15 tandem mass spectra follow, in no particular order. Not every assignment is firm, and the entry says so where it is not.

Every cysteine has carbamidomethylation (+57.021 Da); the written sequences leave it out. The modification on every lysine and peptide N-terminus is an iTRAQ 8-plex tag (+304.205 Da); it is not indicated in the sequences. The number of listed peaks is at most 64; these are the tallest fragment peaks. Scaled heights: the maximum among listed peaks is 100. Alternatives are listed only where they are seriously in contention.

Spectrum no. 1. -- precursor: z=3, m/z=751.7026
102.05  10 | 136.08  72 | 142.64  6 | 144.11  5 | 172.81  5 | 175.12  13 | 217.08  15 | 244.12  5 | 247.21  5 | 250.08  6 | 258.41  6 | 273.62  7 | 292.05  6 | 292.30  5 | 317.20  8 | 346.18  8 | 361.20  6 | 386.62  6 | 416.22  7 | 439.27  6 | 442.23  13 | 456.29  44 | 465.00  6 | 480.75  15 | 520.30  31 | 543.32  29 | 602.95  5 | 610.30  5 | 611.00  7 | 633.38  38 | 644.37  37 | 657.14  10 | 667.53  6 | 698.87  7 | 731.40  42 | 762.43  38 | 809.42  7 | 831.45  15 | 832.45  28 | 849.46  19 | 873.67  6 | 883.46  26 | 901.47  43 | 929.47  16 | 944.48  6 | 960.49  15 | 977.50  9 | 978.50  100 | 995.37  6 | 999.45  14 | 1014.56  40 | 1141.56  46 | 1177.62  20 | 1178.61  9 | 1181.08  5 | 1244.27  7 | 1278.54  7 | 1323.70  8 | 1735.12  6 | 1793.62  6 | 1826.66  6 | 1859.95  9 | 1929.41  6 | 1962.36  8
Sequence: SAGIESEYLS(+79.97)TSTSPALR
Reliability: high
Cleavages seen: 13 of 17 | Precursor neutral mass: 2252.086 Da
Peak labels: E immonium = 102.05, Y immonium = 136.08, y1 = 175.12, internal-ES = 217.08, y4-NH3 = 439.27, y4 = 456.29, b3 = 520.30, y5 = 543.32, b4 = 633.38, y6 = 644.37, y7 = 731.40, b5 = 762.43, b6-H2O = 831.45, y8 = 832.45, b6 = 849.46, y9-H3PO4 = 901.47, b7-H2O = 960.49, b7 = 978.50, y9 = 999.45, y10-H3PO4 = 1014.56, b8 = 1141.56, y11-H3PO4 = 1177.62, y11-H3PO4 13C = 1178.61

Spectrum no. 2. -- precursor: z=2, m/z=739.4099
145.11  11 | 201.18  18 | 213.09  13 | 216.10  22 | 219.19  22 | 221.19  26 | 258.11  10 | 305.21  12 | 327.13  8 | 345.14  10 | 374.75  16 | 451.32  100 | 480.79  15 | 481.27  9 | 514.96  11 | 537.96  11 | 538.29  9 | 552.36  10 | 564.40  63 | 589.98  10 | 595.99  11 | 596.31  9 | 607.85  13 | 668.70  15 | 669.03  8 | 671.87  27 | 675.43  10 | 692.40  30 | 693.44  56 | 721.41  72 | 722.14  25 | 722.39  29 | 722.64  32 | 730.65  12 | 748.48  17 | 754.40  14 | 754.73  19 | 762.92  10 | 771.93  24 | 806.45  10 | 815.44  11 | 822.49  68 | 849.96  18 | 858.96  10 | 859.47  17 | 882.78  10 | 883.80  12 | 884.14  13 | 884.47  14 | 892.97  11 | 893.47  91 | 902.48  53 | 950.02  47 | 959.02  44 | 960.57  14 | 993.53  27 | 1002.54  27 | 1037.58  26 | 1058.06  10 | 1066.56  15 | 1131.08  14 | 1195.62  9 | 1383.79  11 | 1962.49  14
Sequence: LS(+79.97)AEEIK
Reliability: high
Cleavages seen: 4 of 6 | Precursor neutral mass: 1476.805 Da
Peak labels: y1 = 451.32, y2 = 564.40, y3-H2O = 675.43, y3 = 693.44, y4 = 822.49

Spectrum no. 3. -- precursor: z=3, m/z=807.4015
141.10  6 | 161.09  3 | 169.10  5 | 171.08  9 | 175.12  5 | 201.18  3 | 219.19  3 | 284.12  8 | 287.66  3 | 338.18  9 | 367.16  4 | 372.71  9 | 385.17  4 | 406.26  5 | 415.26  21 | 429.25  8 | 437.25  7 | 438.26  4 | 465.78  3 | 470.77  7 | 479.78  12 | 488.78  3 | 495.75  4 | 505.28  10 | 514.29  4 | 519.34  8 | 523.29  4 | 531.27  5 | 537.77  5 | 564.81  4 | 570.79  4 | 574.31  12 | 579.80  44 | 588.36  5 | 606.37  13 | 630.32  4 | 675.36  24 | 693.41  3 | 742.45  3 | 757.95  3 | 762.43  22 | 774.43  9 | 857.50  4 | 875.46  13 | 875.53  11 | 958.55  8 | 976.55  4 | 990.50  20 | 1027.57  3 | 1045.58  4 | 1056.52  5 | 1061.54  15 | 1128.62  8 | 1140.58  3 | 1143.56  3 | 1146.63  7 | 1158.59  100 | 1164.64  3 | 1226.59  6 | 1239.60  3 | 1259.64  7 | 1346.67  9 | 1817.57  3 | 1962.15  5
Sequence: TLSSS(+79.97)LTSTPADTVTHVYR
Reliability: fairly high
Cleavages seen: 15 of 18 | Precursor neutral mass: 2419.183 Da
Peak labels: internal-PA-CO = 141.10, internal-PA = 169.10, y1 = 175.12, internal-PAD = 284.12, y4^2 = 287.66, y2 = 338.18, internal-TPAD = 385.17, b1 = 406.26, y3 = 437.25, y8^2 = 495.75, b2 = 519.34, y9^2 = 531.27, y10-H2O^2 = 570.79, y4 = 574.31, y10^2 = 579.80, b3-H2O = 588.36, b3 = 606.37, y11^2 = 630.32, y5 = 675.36, b4 = 693.41, b5-H3PO4 = 762.43, y6 = 774.43, b7-H3PO4 = 976.55, y8 = 990.50, b7-H2O = 1056.52, y9 = 1061.54, y10-H2O = 1140.58, b8-H2O = 1143.56, y10 = 1158.59, b9-H3PO4 = 1164.64, y11 = 1259.64, y12 = 1346.67

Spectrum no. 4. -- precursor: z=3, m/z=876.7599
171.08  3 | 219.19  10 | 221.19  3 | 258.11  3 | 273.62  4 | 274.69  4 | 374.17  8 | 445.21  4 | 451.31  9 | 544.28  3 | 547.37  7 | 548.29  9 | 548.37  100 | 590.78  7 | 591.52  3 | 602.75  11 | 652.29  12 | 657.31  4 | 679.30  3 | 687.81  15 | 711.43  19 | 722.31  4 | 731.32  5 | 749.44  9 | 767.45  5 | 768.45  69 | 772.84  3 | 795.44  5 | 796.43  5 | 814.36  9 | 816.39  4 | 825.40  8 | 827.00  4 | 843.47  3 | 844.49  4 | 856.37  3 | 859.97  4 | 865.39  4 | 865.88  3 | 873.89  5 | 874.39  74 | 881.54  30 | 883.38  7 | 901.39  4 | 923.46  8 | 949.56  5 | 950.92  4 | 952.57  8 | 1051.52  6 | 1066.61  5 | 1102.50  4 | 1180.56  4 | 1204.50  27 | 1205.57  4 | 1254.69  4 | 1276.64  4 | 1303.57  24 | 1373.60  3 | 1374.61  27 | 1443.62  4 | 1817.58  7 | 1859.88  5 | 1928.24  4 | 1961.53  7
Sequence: SSS(+79.97)PASSTDVASTNALGYPK
Reliability: medium
Also possible: S(+79.97)SSPASSTDVASTNALGYPK [very low]; SS(+79.97)SPASSTDVASTNALGYPK [very low]
Positional isomers that this scan does not fully resolve.
Precursor neutral mass: 2627.258 Da
Peak labels, taking the likeliest candidate: y2^2 = 274.69, internal-ASTN = 374.17, y1 = 451.31, b3-H3PO4 = 548.29, y2 = 548.37, y3 = 711.43, y4 = 768.45, b5 = 814.36, y5 = 881.54, b6-H2O = 883.38, b6 = 901.39, y6 = 952.57, y7 = 1066.61, b9 = 1204.50, y9 = 1254.69, b10 = 1303.57, b11 = 1374.61, b12-H2O = 1443.62

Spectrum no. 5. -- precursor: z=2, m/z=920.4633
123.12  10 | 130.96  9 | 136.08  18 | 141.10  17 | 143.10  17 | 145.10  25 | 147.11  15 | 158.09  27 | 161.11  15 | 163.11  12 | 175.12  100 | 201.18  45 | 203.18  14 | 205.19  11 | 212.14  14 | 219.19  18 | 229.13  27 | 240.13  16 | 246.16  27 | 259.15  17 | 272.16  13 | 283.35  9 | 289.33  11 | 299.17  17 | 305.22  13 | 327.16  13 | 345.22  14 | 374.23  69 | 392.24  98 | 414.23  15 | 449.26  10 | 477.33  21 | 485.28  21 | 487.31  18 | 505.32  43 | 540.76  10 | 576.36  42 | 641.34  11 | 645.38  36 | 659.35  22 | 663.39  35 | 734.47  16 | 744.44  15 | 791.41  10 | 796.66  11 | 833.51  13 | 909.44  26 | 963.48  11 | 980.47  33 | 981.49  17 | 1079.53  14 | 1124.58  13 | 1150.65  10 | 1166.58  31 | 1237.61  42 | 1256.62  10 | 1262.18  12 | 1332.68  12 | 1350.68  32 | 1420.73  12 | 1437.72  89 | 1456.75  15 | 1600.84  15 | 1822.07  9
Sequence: SLASVASYSSAS(+79.97)VAR
Reliability: medium
Also possible: SLASVASYS(+79.97)SASVAR [very low]; SLASVASYSS(+79.97)ASVAR [very low]
Positional isomers that this scan does not fully resolve.
Precursor neutral mass: 1838.912 Da
Peak labels, taking the likeliest candidate: Y immonium = 136.08, y1-NH3 = 158.09, y1 = 175.12, y2-NH3 = 229.13, y2 = 246.16, internal-LAS = 272.16, y3 = 345.22, b1 = 392.24, a2 = 477.33, y5-H3PO4 = 485.28, b2-H2O = 487.31, b2 = 505.32, b3 = 576.36, b4-H2O = 645.38, y7-H3PO4 = 659.35, b4 = 663.39, b5-H2O = 744.44, b6 = 833.51, y9-H3PO4 = 909.44, y10-H3PO4 = 980.47, y11-H3PO4 = 1079.53, y12-H3PO4 = 1166.58, y13-H3PO4 = 1237.61, y14-H3PO4 = 1350.68

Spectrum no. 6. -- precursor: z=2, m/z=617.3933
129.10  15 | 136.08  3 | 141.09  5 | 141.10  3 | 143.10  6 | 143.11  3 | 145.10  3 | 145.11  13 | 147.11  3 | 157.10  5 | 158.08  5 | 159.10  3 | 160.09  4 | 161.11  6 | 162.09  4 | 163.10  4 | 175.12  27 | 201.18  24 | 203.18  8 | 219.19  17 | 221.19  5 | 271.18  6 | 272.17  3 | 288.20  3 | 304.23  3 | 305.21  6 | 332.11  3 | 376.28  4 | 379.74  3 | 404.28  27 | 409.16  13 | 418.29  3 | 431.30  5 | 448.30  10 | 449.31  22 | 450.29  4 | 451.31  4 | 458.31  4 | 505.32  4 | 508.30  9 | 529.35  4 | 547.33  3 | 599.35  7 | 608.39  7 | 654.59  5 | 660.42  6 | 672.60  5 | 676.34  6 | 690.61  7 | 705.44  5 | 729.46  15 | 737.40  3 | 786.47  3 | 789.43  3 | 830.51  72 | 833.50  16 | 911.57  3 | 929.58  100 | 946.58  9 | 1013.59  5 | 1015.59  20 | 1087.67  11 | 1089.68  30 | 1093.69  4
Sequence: VTLSAGILR
Reliability: high
Cleavages seen: 7 of 8 | Precursor neutral mass: 1232.772 Da
Peak labels: y1 = 175.12, y2-NH3 = 271.18, y2 = 288.20, tag ion = 305.21, a1 = 376.28, b1 = 404.28, y4 = 458.31, b2 = 505.32, y5 = 529.35, y6-NH3 = 599.35, parent-H2O^2 = 608.39, b4 = 705.44, y7 = 729.46, y8 = 830.51, b6 = 833.50, b7 = 946.58

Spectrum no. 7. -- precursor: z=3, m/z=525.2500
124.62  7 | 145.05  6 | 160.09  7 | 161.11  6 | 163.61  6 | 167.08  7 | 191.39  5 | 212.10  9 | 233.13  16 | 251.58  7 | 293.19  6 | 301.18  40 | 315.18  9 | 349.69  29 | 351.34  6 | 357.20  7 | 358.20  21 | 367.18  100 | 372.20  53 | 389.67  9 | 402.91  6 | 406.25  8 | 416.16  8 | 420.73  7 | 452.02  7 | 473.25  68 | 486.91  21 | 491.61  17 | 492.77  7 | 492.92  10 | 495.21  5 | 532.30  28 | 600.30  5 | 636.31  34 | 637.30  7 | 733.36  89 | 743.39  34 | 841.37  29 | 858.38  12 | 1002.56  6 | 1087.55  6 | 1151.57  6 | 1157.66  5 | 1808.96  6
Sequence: unidentified
Precursor neutral mass: 1572.728 Da

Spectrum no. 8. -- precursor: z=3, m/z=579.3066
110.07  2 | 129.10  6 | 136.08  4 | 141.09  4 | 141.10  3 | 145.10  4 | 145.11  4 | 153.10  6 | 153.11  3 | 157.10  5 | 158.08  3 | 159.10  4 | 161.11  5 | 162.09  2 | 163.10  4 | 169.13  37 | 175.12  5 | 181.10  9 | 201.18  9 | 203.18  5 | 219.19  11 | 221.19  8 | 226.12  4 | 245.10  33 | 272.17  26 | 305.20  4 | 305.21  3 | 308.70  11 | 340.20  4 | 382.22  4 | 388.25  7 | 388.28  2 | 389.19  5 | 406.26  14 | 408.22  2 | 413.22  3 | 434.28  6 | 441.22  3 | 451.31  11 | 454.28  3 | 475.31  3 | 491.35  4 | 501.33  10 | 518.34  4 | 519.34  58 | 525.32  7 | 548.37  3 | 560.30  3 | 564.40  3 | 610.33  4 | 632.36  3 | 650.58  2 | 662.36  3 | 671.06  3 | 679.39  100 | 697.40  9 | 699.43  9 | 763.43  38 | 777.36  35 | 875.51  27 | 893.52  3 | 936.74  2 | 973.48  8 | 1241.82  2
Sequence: TIPM(+15.99)PVPQLS(+79.97)PR
Reliability: fairly high
Cleavages seen: 6 of 11 | Precursor neutral mass: 1734.898 Da
Peak labels: y1 = 175.12, internal-PQ = 226.12, internal-PM(+15.99) = 245.10, y2 = 272.17, tag ion = 305.21, y6-H3PO4^2 = 340.20, y6^2 = 389.19, b1 = 406.26, internal-PM(+15.99)PV = 441.22, y4-H3PO4 = 454.28, a2 = 491.35, b2-H2O = 501.33, b2 = 519.34, y10-H3PO4^2 = 560.30, y6-H3PO4 = 679.39, b4-CH4SO = 699.43, b4 = 763.43, y6 = 777.36, y8-H3PO4 = 875.51, y8 = 973.48

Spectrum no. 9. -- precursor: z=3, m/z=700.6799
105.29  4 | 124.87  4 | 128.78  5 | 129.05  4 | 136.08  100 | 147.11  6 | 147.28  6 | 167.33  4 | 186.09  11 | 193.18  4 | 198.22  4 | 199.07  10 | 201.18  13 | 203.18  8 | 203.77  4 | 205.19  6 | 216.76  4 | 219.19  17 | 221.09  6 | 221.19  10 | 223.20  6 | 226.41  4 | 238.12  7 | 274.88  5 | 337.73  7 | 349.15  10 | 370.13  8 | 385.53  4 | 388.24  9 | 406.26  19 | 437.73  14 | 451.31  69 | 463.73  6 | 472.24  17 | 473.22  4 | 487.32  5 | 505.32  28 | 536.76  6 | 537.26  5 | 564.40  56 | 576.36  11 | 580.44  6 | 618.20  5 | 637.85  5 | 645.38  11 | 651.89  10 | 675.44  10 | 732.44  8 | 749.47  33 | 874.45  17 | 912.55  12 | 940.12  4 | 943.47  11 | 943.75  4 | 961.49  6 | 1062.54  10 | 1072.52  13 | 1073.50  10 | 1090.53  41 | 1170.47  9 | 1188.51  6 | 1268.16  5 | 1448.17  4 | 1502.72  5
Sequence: TVAS(+79.97)NDSEYGQLK
Reliability: fairly high
Cleavages seen: 7 of 12 | Precursor neutral mass: 2099.018 Da
Peak labels: Y immonium = 136.08, internal-GQ = 186.09, internal-YG = 221.09, internal-YGQ = 349.15, b1 = 406.26, y1 = 451.31, b2-H2O = 487.32, b2 = 505.32, y2 = 564.40, b3 = 576.36, b4-H3PO4 = 645.38, y4-NH3 = 732.44, y4 = 749.47, b6-H3PO4 = 874.45, y5 = 912.55, b8-H3PO4 = 1090.53, b8 = 1188.51

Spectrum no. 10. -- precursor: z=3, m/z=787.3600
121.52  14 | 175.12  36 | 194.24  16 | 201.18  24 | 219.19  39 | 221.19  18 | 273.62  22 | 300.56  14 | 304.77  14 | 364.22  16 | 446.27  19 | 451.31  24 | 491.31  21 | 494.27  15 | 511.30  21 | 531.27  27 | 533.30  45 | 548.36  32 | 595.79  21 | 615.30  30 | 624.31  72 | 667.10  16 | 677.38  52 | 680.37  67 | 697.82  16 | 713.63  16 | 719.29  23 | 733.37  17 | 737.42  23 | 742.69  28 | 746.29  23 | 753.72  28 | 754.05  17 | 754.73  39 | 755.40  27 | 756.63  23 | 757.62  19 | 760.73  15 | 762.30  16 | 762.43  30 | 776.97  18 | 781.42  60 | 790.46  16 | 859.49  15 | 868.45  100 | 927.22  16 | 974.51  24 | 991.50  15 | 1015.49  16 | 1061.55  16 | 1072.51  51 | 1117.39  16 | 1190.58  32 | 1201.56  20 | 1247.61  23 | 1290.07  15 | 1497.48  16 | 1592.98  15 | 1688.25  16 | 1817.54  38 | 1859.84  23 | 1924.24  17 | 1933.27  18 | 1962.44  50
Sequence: SVGELS(+79.97)DSEGM(+15.99)STFSSALR
Reliability: medium
Also possible: SVGELSDS(+79.97)EGM(+15.99)STFSSALR [very low]
Positional isomers that this scan does not fully resolve.
Precursor neutral mass: 2359.058 Da
Peak labels, taking the likeliest candidate: y1 = 175.12, y4 = 446.27, b2 = 491.31, y5 = 533.30, b4 = 677.38, y6 = 680.37, y7 = 781.42, b5 = 790.46, b6-H3PO4 = 859.49, y8 = 868.45, b7-H3PO4 = 974.51, y9 = 1015.49, b8-H3PO4 = 1061.55, b9-H3PO4 = 1190.58, y11 = 1201.56, b10-H3PO4 = 1247.61

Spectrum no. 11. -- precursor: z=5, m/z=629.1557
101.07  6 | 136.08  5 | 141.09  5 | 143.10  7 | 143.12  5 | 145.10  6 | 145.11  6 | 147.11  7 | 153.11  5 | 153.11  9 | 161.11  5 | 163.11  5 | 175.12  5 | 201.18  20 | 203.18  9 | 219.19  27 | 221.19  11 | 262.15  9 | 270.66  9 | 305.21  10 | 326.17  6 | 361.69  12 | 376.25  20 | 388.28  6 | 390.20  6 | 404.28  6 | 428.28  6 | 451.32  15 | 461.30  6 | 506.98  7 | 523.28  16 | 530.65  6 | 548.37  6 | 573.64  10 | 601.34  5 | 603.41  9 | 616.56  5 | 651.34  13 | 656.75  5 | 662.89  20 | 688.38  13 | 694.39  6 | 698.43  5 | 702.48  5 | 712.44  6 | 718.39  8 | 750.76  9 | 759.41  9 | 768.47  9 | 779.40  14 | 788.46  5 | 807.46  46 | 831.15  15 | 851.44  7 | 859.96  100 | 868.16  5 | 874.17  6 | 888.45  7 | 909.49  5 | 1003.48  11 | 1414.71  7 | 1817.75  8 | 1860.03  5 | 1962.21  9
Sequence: AM(+15.99)QAGIKVPWKDEASGNAIAR
Reliability: high
Cleavages seen: 15 of 20 | Precursor neutral mass: 3140.742 Da
Peak labels: Q immonium = 101.07, y1 = 175.12, tag ion = 305.21, b1 = 376.25, b2 = 523.28, y13^3 = 573.64, y6 = 601.34, internal-GIK = 603.41, b3 = 651.34, b7^2 = 662.89, y7 = 688.38, internal-GIKV = 702.48, b8^2 = 712.44, y11^2 = 718.39, y15^3 = 750.76, y8 = 759.41, b5 = 779.40, y16^3 = 788.46, y17^3 = 807.46, y18^3 = 831.15, y13-NH3^2 = 851.44, y13^2 = 859.96, y9 = 888.45, y14^2 = 909.49, y10 = 1003.48

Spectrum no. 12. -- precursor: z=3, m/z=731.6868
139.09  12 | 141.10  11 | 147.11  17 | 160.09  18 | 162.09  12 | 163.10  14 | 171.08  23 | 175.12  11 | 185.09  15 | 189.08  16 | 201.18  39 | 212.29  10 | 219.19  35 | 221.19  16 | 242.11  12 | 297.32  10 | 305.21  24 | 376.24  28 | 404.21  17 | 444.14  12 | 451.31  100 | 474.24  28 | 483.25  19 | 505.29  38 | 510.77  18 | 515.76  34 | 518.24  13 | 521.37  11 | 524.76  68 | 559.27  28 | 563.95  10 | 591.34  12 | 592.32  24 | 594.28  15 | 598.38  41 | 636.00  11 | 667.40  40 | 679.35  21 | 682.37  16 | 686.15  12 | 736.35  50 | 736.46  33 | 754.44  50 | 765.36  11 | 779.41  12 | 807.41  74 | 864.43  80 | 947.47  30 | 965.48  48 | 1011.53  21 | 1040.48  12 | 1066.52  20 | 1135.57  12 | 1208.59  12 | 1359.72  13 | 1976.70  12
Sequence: AESSGAGTTSSTSS(+79.97)FK
Reliability: fairly high
Cleavages seen: 11 of 15 | Precursor neutral mass: 2192.039 Da
Peak labels: internal-TS-H2O = 171.08, internal-TS = 189.08, tag ion = 305.21, b1 = 376.24, y1 = 451.31, b2 = 505.29, b3 = 592.32, y2 = 598.38, y3-H3PO4 = 667.40, b4 = 679.35, y4-H3PO4 = 754.44, a6 = 779.41, b6 = 807.41, b7 = 864.43, b8-H2O = 947.47, b8 = 965.48, y6 = 1040.48, b9 = 1066.52, y11-H3PO4 = 1359.72

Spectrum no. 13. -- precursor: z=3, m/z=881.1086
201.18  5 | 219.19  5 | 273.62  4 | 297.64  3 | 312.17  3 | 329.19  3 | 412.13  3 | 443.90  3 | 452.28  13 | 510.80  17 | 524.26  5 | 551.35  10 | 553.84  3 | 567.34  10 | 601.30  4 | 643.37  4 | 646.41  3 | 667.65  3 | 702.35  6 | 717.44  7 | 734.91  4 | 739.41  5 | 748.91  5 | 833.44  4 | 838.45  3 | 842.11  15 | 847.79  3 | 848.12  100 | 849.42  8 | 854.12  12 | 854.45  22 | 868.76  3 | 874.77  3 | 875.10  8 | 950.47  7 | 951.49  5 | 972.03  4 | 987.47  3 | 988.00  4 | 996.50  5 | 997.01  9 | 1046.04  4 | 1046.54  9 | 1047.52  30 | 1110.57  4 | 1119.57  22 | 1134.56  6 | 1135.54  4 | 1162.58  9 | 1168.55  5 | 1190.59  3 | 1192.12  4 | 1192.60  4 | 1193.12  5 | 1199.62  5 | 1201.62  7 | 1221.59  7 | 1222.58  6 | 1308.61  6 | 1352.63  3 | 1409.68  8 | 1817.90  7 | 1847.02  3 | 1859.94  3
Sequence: none found
Precursor neutral mass: 2640.304 Da

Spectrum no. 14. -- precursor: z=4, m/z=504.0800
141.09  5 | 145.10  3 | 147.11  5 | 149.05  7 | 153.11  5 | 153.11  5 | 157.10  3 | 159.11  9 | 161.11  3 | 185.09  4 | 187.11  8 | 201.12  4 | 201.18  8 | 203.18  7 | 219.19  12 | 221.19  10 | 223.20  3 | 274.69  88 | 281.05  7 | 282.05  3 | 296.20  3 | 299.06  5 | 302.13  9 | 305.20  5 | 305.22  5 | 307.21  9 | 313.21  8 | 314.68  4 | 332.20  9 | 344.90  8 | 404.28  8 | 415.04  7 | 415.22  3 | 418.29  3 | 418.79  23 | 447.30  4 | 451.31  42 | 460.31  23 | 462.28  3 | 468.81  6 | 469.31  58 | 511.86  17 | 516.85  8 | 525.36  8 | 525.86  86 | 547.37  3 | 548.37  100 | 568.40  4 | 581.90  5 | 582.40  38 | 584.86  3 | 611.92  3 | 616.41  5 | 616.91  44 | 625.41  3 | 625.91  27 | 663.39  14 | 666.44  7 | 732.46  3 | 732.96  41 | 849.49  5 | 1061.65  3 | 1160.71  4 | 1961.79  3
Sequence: VKTLISVDPK selected as M+1
Reliability: high
Cleavages seen: 9 of 9 | Precursor neutral mass: 2012.291 Da (M+1 peak)
Peak labels: internal-SV-CO = 159.11, internal-SV = 187.11, internal-IS = 201.12, y2^2 = 274.69, internal-SVD = 302.13, tag ion = 305.22, y3^2 = 332.20, b1 = 404.28, internal-ISVD = 415.22, b2^2 = 418.79, y1 = 451.31, b3-H2O^2 = 460.31, b3^2 = 469.31, b4-H2O^2 = 516.85, b4^2 = 525.86, y2 = 548.37, b5^2 = 582.40, b6-H2O^2 = 616.91, b6^2 = 625.91, y3 = 663.39, b7-H2O^2 = 666.44, b8^2 = 732.96, y5 = 849.49

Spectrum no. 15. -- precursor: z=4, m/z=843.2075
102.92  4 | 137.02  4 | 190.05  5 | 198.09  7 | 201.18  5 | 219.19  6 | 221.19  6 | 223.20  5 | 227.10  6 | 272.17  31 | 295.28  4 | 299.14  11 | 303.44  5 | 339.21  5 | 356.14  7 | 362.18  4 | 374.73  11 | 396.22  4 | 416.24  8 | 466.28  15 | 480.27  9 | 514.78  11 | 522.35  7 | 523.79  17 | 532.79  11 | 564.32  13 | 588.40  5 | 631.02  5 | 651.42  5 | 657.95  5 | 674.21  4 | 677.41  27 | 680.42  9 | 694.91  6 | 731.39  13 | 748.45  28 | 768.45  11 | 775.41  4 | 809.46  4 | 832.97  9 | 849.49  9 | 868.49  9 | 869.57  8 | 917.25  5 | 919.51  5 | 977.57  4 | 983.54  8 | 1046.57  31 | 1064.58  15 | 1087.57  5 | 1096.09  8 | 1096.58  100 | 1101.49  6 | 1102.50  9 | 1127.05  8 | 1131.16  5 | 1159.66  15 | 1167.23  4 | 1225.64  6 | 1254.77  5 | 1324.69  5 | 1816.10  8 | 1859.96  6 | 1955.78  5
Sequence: TSAIATQSIPEETAEFFKESAAK selected as M+1
Reliability: high
Cleavages seen: 14 of 22 | Precursor neutral mass: 3368.801 Da (M+1 peak)
Peak labels: internal-PE = 227.10, internal-PEE = 356.14, y5-H2O^2 = 396.22, y2 = 522.35, b3 = 564.32, b4 = 677.41, y4 = 680.42, y7^2 = 694.91, y14^3 = 731.39, b5 = 748.45, y8^2 = 768.45, y5 = 809.46, y9^2 = 832.97, b6 = 849.49, y10^2 = 868.49, y12^2 = 983.54, b8-H2O = 1046.57, b8 = 1064.58, y14-H2O^2 = 1087.57, y14^2 = 1096.58, b9-H2O = 1159.66

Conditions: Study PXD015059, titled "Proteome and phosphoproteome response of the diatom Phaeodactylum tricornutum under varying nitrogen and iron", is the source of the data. This sample is of Phaeodactylum tricornutum origin. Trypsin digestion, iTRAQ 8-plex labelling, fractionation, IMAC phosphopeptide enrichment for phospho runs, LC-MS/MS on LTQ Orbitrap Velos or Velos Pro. Mass spectrometer: LTQ Orbitrap Velos.